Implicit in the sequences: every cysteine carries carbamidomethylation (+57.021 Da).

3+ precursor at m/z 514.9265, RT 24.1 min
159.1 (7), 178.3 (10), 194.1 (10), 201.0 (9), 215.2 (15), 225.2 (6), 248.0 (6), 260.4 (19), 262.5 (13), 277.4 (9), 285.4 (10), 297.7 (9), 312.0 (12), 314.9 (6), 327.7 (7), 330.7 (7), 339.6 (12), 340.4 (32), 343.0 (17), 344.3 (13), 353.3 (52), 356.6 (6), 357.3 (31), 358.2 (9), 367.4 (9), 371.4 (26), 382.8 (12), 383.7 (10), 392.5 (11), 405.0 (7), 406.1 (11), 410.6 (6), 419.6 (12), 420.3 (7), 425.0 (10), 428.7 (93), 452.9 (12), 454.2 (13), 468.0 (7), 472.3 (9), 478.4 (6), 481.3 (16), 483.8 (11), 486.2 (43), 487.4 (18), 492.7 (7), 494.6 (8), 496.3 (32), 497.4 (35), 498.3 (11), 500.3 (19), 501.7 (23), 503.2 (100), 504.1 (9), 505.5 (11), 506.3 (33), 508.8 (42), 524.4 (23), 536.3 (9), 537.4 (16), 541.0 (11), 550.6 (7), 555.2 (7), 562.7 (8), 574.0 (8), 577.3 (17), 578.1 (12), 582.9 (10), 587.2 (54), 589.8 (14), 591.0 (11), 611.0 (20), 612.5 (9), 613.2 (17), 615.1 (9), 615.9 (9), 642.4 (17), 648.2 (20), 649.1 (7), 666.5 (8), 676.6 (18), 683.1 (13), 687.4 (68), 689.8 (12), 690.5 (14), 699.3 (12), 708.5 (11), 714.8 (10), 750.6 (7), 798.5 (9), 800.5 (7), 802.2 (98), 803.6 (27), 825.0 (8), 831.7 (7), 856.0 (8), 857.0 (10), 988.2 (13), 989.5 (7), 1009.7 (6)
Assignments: 524.4: y4+; 687.4: y5+ +Y; 802.2: y6+ +D; 367.4: b3+ +HKT; 454.2: b4+ +S; 555.2: b5+ +T; 371.4: b6++ +W; 428.7: b7++ +D; 344.3: y3-NH3+ or y5++; 159.1: imm W
Proposed peptide: HKTSTWDYYITK
How sure: very strong
Lower-ranked matches: none close
Modifications: none; Molecular formula: C72H103N17O21; Calculated monoisotopic mass: 1541.7514 Da; Matched intensity: 21%; Cleavages seen: 6 of 11; From protein: Adherence protein, chitin-binding domain (lp_1697, F9UP60); Position in protein: 121-132; Protein's organism: Lactiplantibacillus plantarum; Precursor neutral mass: 1541.758 Da

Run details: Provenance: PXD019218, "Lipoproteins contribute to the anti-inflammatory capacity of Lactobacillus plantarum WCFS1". Origin (species): Lactiplantibacillus plantarum WCFS1. Sample details: strain: WCFS1; material: culture supernatant proteins; medium: chemically defined medium; extract: TCA precipitation, SDS-PAGE gel slices; genotype: lgt deletion mutant; fraction: gel slice 5. The protease used was trypsin. The measurements used LTQ Orbitrap as the mass spectrometer and CID for fragmentation. Fragments were measured at unit resolution, so match them within 0.5 m/z.